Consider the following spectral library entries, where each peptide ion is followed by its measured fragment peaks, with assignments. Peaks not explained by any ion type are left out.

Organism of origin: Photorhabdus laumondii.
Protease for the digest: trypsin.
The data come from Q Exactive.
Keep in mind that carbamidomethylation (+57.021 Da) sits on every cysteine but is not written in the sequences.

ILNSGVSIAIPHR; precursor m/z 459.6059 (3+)
<pre>
  173.129 | 70 <internal SI-CO>
  174.088 | 66 <internal NS-CO>
  175.119 | 336 <y1>
  184.072 | 32 <internal NS-H2O>
  199.181 | 500 <a2>
  201.124 | 66 <internal SI>
  202.083 | 221 <internal NS>
  205.119 | 131 <y3++>
  227.176 | 170 <b2>
  228.135 | 56 <internal LN>
  235.119 | 51 <internal PH>
  241.094 | 31 <internal NSG-H2O>
  244.129 | 43 <internal SGV>
  259.104 | 179 <internal NSG>
  272.160 | 36 <internal SIA>
  312.178 | 58 <y2>
  358.172 | 63 <internal NSGV>
  392.204 | 94 <y3-NH3>
  409.231 | 1000 <y3>
  522.317 | 199 <y4>
  593.353 | 460 <y5>
  653.361 | 54 <b7-H2O>
  654.352 | 41 <b7-NH3>
  671.373 | 29 <b7>
  706.437 | 134 <y6>
  793.468 | 441 <y7>
  892.536 | 38 <y8>
  949.559 | 80 <y9>
  1036.593 | 41 <y10>
</pre>
Assignment confidence: 99%

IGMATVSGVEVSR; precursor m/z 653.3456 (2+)
<pre>
  102.056 | 32 <imm E>
  104.053 | 476 <imm M>
  143.118 | 40 <a2>
  171.113 | 150 <b2>
  173.129 | 51 <internal TV-CO>
  175.090 | 32 <internal MA-CO>
  175.119 | 118 <y1>
  189.069 | 63 <internal GM>
  201.124 | 42 <internal TV>
  203.085 | 41 <internal MA>
  260.107 | 97 <internal GMA>
  262.152 | 59 <y2>
  286.120 | 35 <internal MAT-H2O>
  302.154 | 204 <b3>
  304.132 | 32 <internal MAT>
  345.196 | 72 <a4>
  361.154 | 42 <internal GMAT>
  361.220 | 61 <y3>
  373.192 | 56 <b4>
  456.226 | 101 <b5-H2O>
  458.253 | 39 <y9-H2O++>
  474.237 | 34 <b5>
  490.263 | 89 <y4>
  493.768 | 44 <y10-H2O++>
  555.297 | 77 <b6-H2O>
  587.798 | 40 <y12-H2O++>
  589.332 | 51 <y5>
  644.344 | 56 <precursor-H2O++>
  646.353 | 336 <y6>
  733.385 | 1000 <y7>
  832.454 | 471 <y8>
  933.501 | 577 <y9>
  986.523 | 31 <y10-H2O>
  1004.538 | 371 <y10>
  1135.582 | 51 <y11>
  1192.602 | 192 <y12>
</pre>
Assignment confidence: 99%

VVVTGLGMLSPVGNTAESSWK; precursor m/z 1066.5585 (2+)
<pre>
  171.149 | 137 <a2>
  199.144 | 292 <b2>
  201.124 | 75 <internal VT>
  240.134 | 46 <internal VTG-H2O>
  258.145 | 49 <internal VTG>
  272.160 | 45 <internal TGL>
  298.212 | 96 <b3>
  300.191 | 38 <internal VVT>
  333.192 | 65 <y2>
  357.213 | 88 <internal VVTG>
  371.229 | 139 <internal VTGL>
  399.260 | 61 <b4>
  420.224 | 58 <y3>
  438.272 | 75 <b5-H2O>
  456.282 | 101 <b5>
  507.256 | 134 <y4>
  541.370 | 52 <a6>
  569.367 | 100 <b6>
  598.394 | 45 <a7>
  608.377 | 68 <b7-H2O>
  626.390 | 177 <b7>
  636.299 | 95 <y5>
  707.335 | 89 <y6>
  757.432 | 166 <b8>
  808.381 | 102 <y7>
  852.508 | 35 <b9-H2O>
  870.513 | 80 <b9>
  922.421 | 54 <y8>
  939.535 | 46 <b10-H2O>
  957.543 | 38 <b10>
  979.449 | 276 <y9>
  1078.516 | 46 <y10>
  1157.560 | 49 <y11-H2O>
  1158.554 | 55 <y11-H2O iso1>
  1175.570 | 1000 <y11>
  1244.591 | 61 <y12-H2O>
  1262.603 | 841 <y12>
  1375.688 | 389 <y13>
  1506.729 | 147 <y14>
  1563.749 | 431 <y15>
  1676.837 | 66 <y16>
  1733.854 | 105 <y17>
  1834.906 | 64 <y18>
</pre>
Assignment confidence: 99%

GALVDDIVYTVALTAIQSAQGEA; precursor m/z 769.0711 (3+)
<pre>
  159.077 | 219 <internal SA>
  185.165 | 89 <internal LV-CO>
  186.087 | 60 <internal QG>
  187.072 | 430 <internal GE>
  200.103 | 94 <internal AQ>
  201.087 | 276 <y2-H2O>
  213.160 | 59 <internal LV>
  219.098 | 59 <y2>
  242.150 | 1000 <b3>
  258.108 | 73 <y3-H2O>
  268.166 | 103 <internal ALT-H2O>
  269.125 | 62 <internal QSA-H2O>
  276.119 | 121 <y3>
  286.177 | 60 <internal ALT>
  287.135 | 141 <internal QSA>
  297.120 | 58 <internal QGE-H2O>
  313.225 | 191 <a4>
  315.130 | 131 <internal QGE>
  328.187 | 82 <internal LVD>
  341.217 | 264 <b4>
  344.147 | 119 <internal DDI>
  386.167 | 158 <y4-H2O>
  404.178 | 158 <y4>
  415.188 | 76 <internal QSAQ>
  443.214 | 188 <internal LVDD>
  456.249 | 60 <b5>
  553.261 | 69 <b6-H2O>
  562.247 | 78 <y6>
  571.271 | 116 <b6>
  656.357 | 88 <a7>
  666.346 | 67 <b7-H2O>
  672.293 | 82 <y7-H2O>
  684.357 | 245 <b7>
  685.372 | 98 <b7 iso1>
  690.308 | 125 <y7>
  783.426 | 203 <b8>
  785.375 | 64 <y8-H2O>
  803.387 | 70 <y8>
  946.489 | 92 <b9>
  1029.528 | 133 <b10-H2O>
  1047.538 | 114 <b10>
  1128.594 | 90 <b11-H2O>
  1199.633 | 66 <b12-H2O>
  1217.644 | 90 <b12>
</pre>
Assignment confidence: 99%